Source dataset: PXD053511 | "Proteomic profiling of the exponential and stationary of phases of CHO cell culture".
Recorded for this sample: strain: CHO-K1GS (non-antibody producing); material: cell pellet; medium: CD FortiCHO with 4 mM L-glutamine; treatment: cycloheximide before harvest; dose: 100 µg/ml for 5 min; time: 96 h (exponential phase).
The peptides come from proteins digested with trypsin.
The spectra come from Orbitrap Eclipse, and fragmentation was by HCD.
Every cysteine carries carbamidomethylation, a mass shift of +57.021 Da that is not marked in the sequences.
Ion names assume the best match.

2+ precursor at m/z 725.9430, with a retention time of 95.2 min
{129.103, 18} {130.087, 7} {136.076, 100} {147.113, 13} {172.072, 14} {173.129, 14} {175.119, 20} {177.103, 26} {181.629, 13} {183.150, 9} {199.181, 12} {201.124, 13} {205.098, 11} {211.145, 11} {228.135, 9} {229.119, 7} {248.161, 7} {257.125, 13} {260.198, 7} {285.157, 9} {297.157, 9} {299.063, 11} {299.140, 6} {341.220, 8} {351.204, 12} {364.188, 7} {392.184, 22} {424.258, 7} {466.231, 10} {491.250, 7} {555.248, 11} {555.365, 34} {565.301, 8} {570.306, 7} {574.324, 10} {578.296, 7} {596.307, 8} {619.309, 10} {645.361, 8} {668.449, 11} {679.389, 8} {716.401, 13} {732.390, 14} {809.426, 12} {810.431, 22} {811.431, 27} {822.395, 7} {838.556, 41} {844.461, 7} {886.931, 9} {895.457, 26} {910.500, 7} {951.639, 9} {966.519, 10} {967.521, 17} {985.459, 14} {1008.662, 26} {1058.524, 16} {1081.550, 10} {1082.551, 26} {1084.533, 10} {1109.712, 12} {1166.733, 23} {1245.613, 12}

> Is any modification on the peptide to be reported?
No modifications to list.

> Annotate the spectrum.
  175.12 y1 +R
  555.37 y5
  668.45 y6 +L
  838.56 y8 +LG
  951.64 y9 +L
  1008.66 y10 +G
  1109.71 y11 +T
  1166.73 y12 +G
  172.07 b2 +GN
  285.16 b3 +I
  596.31 b7-NH3
  341.22 int GLLG

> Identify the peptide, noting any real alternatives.
GNIGTGLLGLPLAVR
Est. probability: 99%
Could also be: -
Apparently also in the isolation window: GFYDGVMLVDGFK, charge 2, m/z 724.35; its peaks: y1 147.11, b2 205.10, y3 351.20, y4 466.23, y5 565.30, y7 809.43